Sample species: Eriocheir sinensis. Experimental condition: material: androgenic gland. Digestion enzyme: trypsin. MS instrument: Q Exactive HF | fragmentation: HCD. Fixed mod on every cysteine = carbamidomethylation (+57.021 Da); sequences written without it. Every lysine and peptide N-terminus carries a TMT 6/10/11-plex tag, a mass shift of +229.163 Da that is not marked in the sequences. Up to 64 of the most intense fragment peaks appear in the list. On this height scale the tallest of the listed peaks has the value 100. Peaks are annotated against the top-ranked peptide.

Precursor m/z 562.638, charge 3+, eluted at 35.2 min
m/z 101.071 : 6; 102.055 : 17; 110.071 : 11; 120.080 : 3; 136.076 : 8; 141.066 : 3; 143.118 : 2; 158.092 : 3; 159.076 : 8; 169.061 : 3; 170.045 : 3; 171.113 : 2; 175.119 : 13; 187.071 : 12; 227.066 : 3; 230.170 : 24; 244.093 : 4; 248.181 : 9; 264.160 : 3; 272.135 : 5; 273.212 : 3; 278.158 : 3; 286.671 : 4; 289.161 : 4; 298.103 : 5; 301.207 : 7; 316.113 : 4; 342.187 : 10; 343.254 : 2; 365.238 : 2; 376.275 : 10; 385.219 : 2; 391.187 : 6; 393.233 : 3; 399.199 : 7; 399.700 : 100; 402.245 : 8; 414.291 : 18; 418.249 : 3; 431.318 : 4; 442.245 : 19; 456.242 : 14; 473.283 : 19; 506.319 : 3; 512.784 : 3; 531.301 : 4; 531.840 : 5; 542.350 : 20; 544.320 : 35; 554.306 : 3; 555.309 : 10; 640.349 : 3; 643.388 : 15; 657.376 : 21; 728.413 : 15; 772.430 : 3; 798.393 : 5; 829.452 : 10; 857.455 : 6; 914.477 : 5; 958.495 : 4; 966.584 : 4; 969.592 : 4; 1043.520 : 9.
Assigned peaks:
175.119: y1
289.161: y2
402.245: y3
473.283: y4
544.320: y5
643.388: y6
772.430: y7
829.452: y8
958.495: y9
301.207: b1
414.291: b2
542.350: b3
657.376: b4
728.413: b5
857.455: b6
914.477: b7
1043.520: b8
158.092: y1-NH3
272.135: y2-NH3
385.219: y3-NH3
640.349: b4-NH3
273.212: a1
298.103: internal N(deam)AE-H2O
316.113: internal N(deam)AE
101.071: imm Q
102.055: imm E
230.170: intact tag
Sequence: ALQN(deam)AEGEVAALNR (secure)
Formula: C68[13C]4H121N20[15N]O25 | Intensity explained: 48% | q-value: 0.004 | Source protein: Tropomyosin (A4URH3) | Protein positions: 77-90